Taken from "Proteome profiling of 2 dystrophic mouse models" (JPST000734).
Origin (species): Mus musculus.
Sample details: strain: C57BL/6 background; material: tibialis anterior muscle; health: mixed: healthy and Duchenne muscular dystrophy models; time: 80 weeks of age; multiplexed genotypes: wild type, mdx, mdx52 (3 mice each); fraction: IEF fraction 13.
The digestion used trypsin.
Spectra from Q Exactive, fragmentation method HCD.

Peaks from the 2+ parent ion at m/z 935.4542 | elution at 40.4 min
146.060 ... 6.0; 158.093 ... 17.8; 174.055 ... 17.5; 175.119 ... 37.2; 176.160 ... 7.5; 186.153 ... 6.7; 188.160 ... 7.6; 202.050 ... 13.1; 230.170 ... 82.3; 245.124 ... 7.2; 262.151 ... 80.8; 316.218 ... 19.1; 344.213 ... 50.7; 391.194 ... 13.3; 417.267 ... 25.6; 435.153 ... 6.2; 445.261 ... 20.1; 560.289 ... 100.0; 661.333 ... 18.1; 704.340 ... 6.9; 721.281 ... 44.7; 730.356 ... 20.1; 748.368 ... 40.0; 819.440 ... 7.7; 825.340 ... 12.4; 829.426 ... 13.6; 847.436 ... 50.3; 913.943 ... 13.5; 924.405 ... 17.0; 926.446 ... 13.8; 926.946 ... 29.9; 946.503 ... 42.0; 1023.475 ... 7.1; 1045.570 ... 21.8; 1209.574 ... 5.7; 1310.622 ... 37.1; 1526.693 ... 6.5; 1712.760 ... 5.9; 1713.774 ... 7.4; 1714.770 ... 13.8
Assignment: (tmt)-NTDTSVVVSW(diox)EESR
Certainty: 0.85
Lower-ranked matches: none found
Modifications: a TMT 6/10/11-plex tag on the N-terminus and dioxidation on W10; Theoretical neutral mass: 1868.8955 Da; Precursor error: -0.9 ppm; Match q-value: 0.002; Species: Mus musculus; Observed mass: 1868.894 Da
Peak identities:
mz,ion
158.093,y1-NH3
175.119,y1
230.170,cleaved tag
245.124,y2-NH3
262.151,y2
316.218,a1
344.213,b1
391.194,y3
417.267,a2
435.153,SW(diox)E internal
445.261,b2
560.289,b3
661.333,b4
721.281,y5-NH3
730.356,b5-H2O
748.368,b5
819.440,a6
825.340,y6
829.426,b6-H2O
847.436,b6
924.405,y7
926.446,parent-H2O^2
926.946,parent-NH3^2
946.503,b7
1023.475,y8
1045.570,b8
1209.574,y10
1310.622,y11
1526.693,y13